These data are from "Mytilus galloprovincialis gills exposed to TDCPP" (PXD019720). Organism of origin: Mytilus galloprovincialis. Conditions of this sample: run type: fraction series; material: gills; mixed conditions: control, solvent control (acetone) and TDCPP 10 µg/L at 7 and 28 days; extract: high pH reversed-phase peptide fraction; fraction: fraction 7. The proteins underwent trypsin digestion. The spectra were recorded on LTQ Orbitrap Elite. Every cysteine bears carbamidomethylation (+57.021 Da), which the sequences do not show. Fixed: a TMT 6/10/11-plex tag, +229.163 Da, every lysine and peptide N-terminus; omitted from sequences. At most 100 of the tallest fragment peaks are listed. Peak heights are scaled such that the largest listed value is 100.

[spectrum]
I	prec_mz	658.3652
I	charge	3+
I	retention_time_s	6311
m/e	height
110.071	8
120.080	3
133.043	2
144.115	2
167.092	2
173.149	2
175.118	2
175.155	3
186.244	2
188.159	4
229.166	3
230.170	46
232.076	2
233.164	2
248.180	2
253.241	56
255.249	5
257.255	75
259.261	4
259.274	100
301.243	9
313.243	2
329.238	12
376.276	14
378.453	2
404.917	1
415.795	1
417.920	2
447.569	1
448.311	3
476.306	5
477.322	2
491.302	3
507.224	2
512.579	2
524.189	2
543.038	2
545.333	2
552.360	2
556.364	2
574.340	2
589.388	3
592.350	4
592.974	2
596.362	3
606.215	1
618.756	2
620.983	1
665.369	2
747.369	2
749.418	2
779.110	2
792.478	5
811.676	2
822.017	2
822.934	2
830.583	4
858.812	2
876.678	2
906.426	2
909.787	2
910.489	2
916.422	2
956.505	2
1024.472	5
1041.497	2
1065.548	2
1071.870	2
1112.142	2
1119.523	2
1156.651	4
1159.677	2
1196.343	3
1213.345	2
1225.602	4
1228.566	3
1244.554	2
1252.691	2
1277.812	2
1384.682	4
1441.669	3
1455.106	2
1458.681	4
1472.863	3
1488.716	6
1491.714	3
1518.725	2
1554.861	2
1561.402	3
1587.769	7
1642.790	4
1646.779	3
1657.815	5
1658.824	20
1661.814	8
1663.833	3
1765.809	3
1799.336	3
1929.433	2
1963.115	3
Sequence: VFLCCDKTDK 90%
Formula: C78[13C]12H148N17[15N]3O24S2 | Monoisotopic mass: 1972.0730 Da | Mass error: +0.4 ppm | Share of listed intensity explained: 21% | Protein: non-specific serine/threonine protein kinase (MGAL_10B009719, A0A8B6DTD9) | Position in protein: 24-33
Marked peaks: [(120.080, "immonium F"), (133.043, "immonium C(cam)"), (230.170, "whole tag"), (301.243, "a1"), (329.238, "b1"), (376.276, "y1"), (448.311, "a2"), (476.306, "b2"), (491.302, "y2"), (574.340, "y3-H2O"), (589.388, "b3"), (592.350, "y3"), (749.418, "b4"), (822.934, "y9^2"), (1024.472, "b6"), (1384.682, "y7")]